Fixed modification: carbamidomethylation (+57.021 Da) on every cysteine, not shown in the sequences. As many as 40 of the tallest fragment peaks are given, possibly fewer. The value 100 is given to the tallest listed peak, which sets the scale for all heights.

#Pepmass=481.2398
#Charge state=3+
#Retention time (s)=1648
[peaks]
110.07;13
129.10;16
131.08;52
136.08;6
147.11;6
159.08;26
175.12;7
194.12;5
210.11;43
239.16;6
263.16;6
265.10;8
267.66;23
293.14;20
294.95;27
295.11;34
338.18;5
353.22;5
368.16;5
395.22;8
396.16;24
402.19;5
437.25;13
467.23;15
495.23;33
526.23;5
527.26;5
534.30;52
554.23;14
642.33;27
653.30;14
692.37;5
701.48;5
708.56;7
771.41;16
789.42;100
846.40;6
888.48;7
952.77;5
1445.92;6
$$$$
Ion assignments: y1 = 175.12; y2 = 338.18; y3 = 437.25; y4 = 534.30; y4++ = 267.66; y6 = 692.37; y7 = 789.42; y7++ = 395.22; y8 = 888.48; y12++ = 642.33; b2 = 159.08; b6 = 554.23; b7 = 653.30; y7-H2O = 771.41; a2 = 131.08; a6 = 526.23; int(SNGH) = 396.16; imm H = 110.07; imm Y = 136.08
Ranking:
* SASNGHVPGTPVYR: high, 90%
PTMs: none; Elemental formula: C62H96N20O20; Precursor error: -9.3 ppm; Intensity explained: 61%

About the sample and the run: Taxonomy: Homo sapiens. The digestion used trypsin. Frag. method: HCD.